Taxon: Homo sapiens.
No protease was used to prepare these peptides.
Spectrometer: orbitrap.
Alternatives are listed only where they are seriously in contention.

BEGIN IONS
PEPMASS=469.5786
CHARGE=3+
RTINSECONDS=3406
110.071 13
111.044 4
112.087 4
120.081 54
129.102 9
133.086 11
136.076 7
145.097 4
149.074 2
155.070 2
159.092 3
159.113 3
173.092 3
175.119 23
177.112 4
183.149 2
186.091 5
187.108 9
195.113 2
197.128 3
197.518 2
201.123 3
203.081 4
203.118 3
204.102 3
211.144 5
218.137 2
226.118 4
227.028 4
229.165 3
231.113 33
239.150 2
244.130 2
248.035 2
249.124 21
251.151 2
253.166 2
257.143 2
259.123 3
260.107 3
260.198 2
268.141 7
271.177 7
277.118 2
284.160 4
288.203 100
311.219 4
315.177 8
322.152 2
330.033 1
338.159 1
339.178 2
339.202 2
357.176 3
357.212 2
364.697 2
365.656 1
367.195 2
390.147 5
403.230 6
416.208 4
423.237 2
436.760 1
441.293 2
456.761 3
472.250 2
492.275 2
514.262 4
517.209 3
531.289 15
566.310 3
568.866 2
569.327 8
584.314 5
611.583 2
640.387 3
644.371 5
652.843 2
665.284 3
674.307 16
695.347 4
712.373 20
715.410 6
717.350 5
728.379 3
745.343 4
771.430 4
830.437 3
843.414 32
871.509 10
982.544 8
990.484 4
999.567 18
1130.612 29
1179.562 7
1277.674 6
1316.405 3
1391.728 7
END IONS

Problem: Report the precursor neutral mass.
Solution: 1405.714 Da, where the mass equals 3 times (m/z − 1.00728).

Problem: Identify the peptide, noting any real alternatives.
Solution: EFMQRALQDLR
Conf.: 0.99

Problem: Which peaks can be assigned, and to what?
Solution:
y1: 175.119
y2: 288.203
y3: 403.230
y4: 531.289
y5: 644.371
y6: 715.410
y7: 871.509
y8: 999.567
y9: 1130.612
y10: 1277.674
b2: 277.118
y2-NH3: 271.177
y4-NH3: 514.262
y4-H2O^2: 257.143
y8-NH3: 982.544
b3-H2O: 390.147
b5-H2O: 674.307
b6-H2O: 745.343
a2: 249.124
int MQ: 260.107
int LQD: 357.176
int MQR: 416.208
Imm-R-NH3: 112.087
Imm-F: 120.081